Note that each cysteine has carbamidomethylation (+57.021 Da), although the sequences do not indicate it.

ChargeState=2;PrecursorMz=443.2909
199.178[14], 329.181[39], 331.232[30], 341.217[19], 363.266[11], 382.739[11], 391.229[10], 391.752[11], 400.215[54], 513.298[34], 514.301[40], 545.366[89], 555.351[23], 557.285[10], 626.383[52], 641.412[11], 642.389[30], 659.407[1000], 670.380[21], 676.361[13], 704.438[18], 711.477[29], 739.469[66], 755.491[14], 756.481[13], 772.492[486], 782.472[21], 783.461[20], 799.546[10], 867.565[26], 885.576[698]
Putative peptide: LLNK(hib)AIK
Estimated probability: 0.90
Modifications: hydroxyisobutyrylation on K4
Formula: C41H76N10O11
Intensity explained: 91%
Backbone bonds with an ion: 6 of 6
From protein: Hexokinase-1 (Hk1, P17710)
Residues: 244-250
Organism: Mus musculus
Stretches of unproven order: none
Peak labels: 199.18 a2, 329.18 internal NK(hib), 331.23 y3, 341.22 b3, 400.22 internal NK(hib)A, 513.30 internal LNK(hib)A, 545.37 y4, 555.35 b4, 626.38 b5, 642.39 y5-NH3, 659.41 y5, 711.48 a6, 739.47 b6, 772.49 y6, 885.58 precursor

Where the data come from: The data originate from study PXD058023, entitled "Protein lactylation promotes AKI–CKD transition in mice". Sample source (organism): Mus musculus. Experimental condition: material: kidney. Cleaved with trypsin. Note that the instrument was timsTOF Pro. Processing: isotope clusters collapsed and converted to charge 1; other peaks left as measured.